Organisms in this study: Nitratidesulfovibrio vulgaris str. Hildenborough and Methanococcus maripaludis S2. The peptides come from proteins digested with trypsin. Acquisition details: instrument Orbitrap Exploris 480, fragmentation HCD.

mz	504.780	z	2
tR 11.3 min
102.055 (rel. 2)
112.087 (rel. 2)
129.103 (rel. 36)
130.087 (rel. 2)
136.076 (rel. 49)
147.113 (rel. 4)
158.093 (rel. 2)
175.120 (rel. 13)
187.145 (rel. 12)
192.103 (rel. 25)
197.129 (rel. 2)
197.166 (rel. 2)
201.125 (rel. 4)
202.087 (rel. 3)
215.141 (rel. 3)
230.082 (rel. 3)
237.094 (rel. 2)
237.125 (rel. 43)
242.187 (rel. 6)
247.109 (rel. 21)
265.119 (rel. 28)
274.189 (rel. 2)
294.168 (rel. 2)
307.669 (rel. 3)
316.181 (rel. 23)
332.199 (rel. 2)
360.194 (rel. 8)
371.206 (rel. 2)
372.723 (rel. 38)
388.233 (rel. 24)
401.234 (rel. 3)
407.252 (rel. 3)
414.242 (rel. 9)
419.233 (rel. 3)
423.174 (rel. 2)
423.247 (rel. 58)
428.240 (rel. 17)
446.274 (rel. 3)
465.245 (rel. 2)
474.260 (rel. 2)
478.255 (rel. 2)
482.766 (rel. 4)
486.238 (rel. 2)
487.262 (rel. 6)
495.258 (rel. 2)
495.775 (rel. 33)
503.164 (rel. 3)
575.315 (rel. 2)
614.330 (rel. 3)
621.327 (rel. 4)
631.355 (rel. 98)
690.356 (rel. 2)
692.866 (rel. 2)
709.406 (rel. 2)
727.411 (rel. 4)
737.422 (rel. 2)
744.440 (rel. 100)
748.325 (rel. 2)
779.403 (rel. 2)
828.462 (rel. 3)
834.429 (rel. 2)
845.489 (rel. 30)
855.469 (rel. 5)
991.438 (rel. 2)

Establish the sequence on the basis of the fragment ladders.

With m/z 504.780 and charge 2+, the precursor has a neutral mass of 1007.545 Da.

y-ion ladder, read starting at the C-terminus, from H2O plus a proton (19.018):
y1 175.120: +156.102 = R
y2 274.189: +99.069 = V
y3 388.233: +114.044 = N
y5 631.355: +243.122 = a gap consistent with D + K, or R + S
y6 744.440: +113.085 = L/I
y7 845.489: +101.049 = T
Remainder from the last y ion to MH+: 163.06 = Y

b series, N-terminal residue first, counted from a proton (1.007):
b2 265.119: +264.112 = a gap consistent with T + Y
b(n) 621.327: +356.208 = residues not identified by this step
Taking water and the last b ion from MH+ leaves 369.22 = residues not identified by this step

Sequence with mass gaps: YTL{243.122}NVR. L stands for leucine or isoleucine, which have the same mass.

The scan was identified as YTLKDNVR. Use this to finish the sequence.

KD accounts for the 243.122 gap (calc. 243.122).
Calculated mass 1007.540 Da; observed 1007.545 Da.

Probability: 99%
Assignments: 175.12: y1 | 274.19: y2 | 388.23: y3 | 631.36: y5 | 316.18: y5²⁺ | 744.44: y6 | 372.72: y6²⁺ | 845.49: y7 | 423.25: y7²⁺ | 265.12: b2 | 621.33: b5 | 158.09: y1-NH3 | 371.21: y3-NH3 | 486.24: y4-NH3 | 614.33: y5-NH3 | 307.67: y5-NH3²⁺ | 727.41: y6-NH3 | 828.46: y7-NH3 | 414.24: y7-H2O²⁺ | 247.11: b2-H2O | 360.19: b3-H2O | 237.13: a2 | 495.78: prec-H2O²⁺ | 187.15: TL-CO internal | 197.13: TL-H2O internal | 215.14: TL internal | 242.19: LK internal | 112.09: imm R-NH3 | 136.08: imm Y
Likely also present: RHILGEDDETVAR, 3+, precursor 504.26. Ions: 294.17: b2 | 407.25: b3 | 446.27: y4 | 575.32: y5 | 991.44: y9